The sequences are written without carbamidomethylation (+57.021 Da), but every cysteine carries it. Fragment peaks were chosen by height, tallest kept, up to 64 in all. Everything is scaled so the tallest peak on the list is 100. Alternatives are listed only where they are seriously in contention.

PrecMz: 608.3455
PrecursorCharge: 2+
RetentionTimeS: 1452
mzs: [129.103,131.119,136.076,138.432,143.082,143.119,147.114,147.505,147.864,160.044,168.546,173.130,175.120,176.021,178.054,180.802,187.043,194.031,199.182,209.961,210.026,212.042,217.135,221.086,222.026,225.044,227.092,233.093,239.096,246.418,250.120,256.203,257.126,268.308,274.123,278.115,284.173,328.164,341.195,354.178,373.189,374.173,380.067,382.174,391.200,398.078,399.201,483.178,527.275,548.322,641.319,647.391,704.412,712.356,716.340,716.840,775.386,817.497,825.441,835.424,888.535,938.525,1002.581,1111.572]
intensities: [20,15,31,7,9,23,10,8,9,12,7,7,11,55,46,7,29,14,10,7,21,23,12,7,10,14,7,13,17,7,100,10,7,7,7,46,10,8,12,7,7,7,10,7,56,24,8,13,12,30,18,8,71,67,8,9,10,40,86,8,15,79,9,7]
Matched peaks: y1 at 175.120, y4 at 548.322, y5 at 647.391, y6 at 704.412, y7 at 817.497, y8 at 888.535, y9 at 1002.581, b2 at 143.082, b4 at 328.164, b5 at 399.201, b5-17 at 382.174, imm. Y at 136.076
Putative peptide: AAANALGVPLYR
Match confidence: near certain
Alternatives: nothing close
Mods: none
Monoisotopic mass: 1214.6772 Da
Cleavages seen: 8 of 11
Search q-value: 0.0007
From protein: Enolase (eno, Q1PYT0)
Taxon: Kuenenia stuttgartiensis
Observed mass: 1214.676 Da
Residues the ladder does not order: P9-Y11

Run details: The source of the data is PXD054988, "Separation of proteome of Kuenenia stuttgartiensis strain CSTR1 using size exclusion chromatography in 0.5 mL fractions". Species sampled: Candidatus Kuenenia stuttgartensis. French press lysis, SEC (Superdex 200, 100 mM ammonium bicarbonate), GAPDH internal standard, DTT/IAA, trypsin digestion, C18 desalting, nano-LC-MS/MS on Orbitrap Fusion, 60 min gradient. Sample conditions: run type: fraction series; strain: CSTR1; material: cell extract; extract: size exclusion fraction F4 (0.5 mL); fraction: F4. Enzyme used for proteolysis: trypsin. Spectra were recorded on Orbitrap Fusion using HCD fragmentation.